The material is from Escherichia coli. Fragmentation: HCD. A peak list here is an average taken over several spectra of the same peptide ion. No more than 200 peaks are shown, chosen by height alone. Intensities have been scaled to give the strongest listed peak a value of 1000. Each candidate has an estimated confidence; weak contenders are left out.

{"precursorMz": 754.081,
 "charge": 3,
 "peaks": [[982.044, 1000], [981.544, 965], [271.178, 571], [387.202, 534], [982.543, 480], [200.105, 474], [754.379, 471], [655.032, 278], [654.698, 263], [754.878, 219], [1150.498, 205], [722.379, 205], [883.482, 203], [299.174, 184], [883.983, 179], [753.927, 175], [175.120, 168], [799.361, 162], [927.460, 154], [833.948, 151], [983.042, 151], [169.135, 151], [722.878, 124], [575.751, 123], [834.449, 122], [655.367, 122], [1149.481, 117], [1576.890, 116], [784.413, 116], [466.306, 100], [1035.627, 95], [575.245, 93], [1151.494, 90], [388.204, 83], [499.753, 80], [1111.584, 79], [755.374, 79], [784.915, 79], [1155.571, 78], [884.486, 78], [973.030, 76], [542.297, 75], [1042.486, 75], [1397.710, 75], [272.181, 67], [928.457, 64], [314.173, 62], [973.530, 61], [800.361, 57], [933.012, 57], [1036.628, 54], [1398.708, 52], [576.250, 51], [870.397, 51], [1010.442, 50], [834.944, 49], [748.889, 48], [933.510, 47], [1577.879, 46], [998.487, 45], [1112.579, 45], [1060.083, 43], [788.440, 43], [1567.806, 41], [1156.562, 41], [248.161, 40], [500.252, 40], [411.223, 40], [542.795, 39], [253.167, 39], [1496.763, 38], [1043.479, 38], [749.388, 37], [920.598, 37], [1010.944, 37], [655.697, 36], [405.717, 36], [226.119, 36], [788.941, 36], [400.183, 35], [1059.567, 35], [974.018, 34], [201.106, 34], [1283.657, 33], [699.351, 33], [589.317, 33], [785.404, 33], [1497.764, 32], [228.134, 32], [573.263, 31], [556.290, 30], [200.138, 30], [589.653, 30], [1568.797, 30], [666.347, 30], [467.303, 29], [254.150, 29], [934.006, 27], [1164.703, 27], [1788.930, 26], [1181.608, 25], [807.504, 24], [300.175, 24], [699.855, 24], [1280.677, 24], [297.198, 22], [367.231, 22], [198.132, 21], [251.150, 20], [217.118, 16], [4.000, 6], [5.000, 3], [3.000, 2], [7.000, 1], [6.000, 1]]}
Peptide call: AQVPVVVAVNKIDKPEADPDR [confident]
PTMs: none
Elemental formula: C99H166N28O32
Theoretical neutral mass: 2259.2223 Da
Explained intensity: 68%
Backbone bonds with an ion: 16 of 20
Protein match: Translation initiation factor IF-2 (infB, P0A705)
Location: 489-509
Protein's organism: Escherichia coli
Ions assigned: 175.120 = y1, 387.202 = y3, 573.263 = y5, 799.361 = y7, 400.183 = y7^2, 927.460 = y8, 1042.486 = y9, 1155.571 = y10, 1283.657 = y11, 1397.710 = y12, 699.351 = y12^2, 1496.763 = y13, 748.889 = y13^2, 1567.806 = y14, 784.413 = y14^2, 833.948 = y15^2, 883.482 = y16^2, 933.012 = y17^2, 981.544 = y18^2, 654.698 = y18^3, 200.105 = b2, 299.174 = b3, 973.030 = y18-17^2, 271.178 = a3, 200.138 = QV-28 internal, 228.134 = QV internal, 466.306 = PVVVA internal, 201.106 = b2 13C, 272.181 = a3 13C, 300.175 = b3 13C, 388.204 = y3 13C, 467.303 = PVVVA internal 13C, 655.032 = y18^3 13C, 655.367 = y18^3 13C2, 655.697 = y18^3 13C3, 699.855 = y12^2 13C, 749.388 = y13^2 13C, 784.915 = y14^2 13C, 785.404 = y14^2 13C2, 800.361 = y7 13C, 834.449 = y15^2 13C, 834.944 = y15^2 13C2, 883.983 = y16^2 13C, 884.486 = y16^2 13C2, 928.457 = y8 13C, 933.510 = y17^2 13C, 934.006 = y17^2 13C2, 973.530 = y18-17^2 13C, 974.018 = y18-17^2 13C2, 982.044 = y18^2 13C, 982.543 = y18^2 13C2, 983.042 = y18^2 13C3, 1043.479 = y9 13C, 1156.562 = y10 13C, 1398.708 = y12 13C, 1497.764 = y13 13C, 1568.797 = y14 13C